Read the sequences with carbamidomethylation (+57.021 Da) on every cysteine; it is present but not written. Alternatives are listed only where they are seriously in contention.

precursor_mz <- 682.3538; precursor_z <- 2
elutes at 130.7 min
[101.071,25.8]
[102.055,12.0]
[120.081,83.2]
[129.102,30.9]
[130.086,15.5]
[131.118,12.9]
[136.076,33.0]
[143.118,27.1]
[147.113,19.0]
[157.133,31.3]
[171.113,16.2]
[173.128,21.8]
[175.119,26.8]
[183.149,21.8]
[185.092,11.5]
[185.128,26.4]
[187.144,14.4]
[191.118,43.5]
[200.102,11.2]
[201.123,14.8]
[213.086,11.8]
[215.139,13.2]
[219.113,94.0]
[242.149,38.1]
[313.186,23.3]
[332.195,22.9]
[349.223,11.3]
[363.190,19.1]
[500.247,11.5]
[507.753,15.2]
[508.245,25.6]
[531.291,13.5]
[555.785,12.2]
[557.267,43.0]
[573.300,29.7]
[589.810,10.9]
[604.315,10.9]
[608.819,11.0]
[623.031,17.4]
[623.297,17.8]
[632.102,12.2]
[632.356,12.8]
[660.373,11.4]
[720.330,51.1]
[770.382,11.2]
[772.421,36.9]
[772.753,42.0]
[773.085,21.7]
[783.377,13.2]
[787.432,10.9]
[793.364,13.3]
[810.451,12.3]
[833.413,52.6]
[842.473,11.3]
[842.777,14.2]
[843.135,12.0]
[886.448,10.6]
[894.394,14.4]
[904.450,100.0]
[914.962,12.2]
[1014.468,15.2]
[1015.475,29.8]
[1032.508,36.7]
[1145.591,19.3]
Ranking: {"FALQALYGHSEK": 0.99}
Modified residues: none | Elemental formula: C63H94N16O18 | Monoisotopic mass: 1362.6932 Da | Precursor mass error: -0.1 ppm | Matched intensity: 64% | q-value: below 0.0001 | Precursor neutral mass: 1362.693 Da | Residues whose order the peaks leave open: S10-E11
Annotation: y(1) = 147.113, y(3) = 363.190, y(4) = 500.247, y(5) = 557.267, y(6) = 720.330, y(7) = 833.413, y(8) = 904.450, y(9) = 1032.508, y(10) = 1145.591, y(10)++ = 573.300, y(11)++ = 608.819, b(2) = 219.113, b(3) = 332.195, b(5) = 531.291, y(1)-H2O = 129.102, y(1)-NH3 = 130.086, y(8)-H2O = 886.448, y(9)-NH3 = 1015.475, y(9)-H2O++ = 507.753, y(9)-NH3++ = 508.245, a(2) = 191.118, internal AL-CO = 157.133, internal AL = 185.128, internal QA = 200.102, internal LQ = 242.149, internal ALQ = 313.186, Imm-Q = 101.071, Imm-E = 102.055, Imm-F = 120.081, Imm-Y = 136.076

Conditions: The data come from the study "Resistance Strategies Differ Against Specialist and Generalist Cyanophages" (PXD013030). The sample: organism: Synechococcus; treatment: cyanophage infection. Digest: trypsin. MS/MS on Q Exactive, fragmentation by HCD.